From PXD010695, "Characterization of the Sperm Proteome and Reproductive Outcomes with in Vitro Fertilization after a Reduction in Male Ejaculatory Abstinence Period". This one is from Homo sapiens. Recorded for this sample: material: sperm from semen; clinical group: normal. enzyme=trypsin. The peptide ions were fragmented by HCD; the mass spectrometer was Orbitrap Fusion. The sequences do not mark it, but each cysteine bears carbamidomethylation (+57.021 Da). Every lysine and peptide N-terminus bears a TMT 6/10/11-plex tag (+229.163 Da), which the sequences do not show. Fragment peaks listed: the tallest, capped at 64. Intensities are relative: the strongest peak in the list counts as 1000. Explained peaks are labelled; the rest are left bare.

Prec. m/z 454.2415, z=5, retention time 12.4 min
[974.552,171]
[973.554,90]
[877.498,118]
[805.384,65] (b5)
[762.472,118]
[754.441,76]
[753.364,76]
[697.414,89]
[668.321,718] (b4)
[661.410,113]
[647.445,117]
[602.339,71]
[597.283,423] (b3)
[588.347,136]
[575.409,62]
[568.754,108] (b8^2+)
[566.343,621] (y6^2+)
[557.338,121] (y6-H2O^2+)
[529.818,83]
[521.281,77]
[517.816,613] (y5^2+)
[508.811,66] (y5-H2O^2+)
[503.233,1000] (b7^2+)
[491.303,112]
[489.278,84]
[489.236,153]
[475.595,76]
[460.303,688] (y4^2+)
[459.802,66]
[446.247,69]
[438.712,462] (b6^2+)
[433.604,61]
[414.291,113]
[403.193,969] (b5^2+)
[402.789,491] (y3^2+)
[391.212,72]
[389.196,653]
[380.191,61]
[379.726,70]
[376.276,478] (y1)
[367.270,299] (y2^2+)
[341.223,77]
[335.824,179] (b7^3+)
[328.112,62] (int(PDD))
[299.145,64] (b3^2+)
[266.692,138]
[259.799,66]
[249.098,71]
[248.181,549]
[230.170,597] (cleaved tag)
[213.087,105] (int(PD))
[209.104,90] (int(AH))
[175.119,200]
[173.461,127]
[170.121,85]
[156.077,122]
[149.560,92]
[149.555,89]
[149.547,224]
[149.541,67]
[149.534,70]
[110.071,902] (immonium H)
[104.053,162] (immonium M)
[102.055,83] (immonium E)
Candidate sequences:
1. HDDAHAEMPDDAKK, 99%
Precursor mass error: +4.0 ppm | Share of listed intensity explained: 65% | Cleavages seen: 11 of 13 | Order not shown by the fragments: H1-D3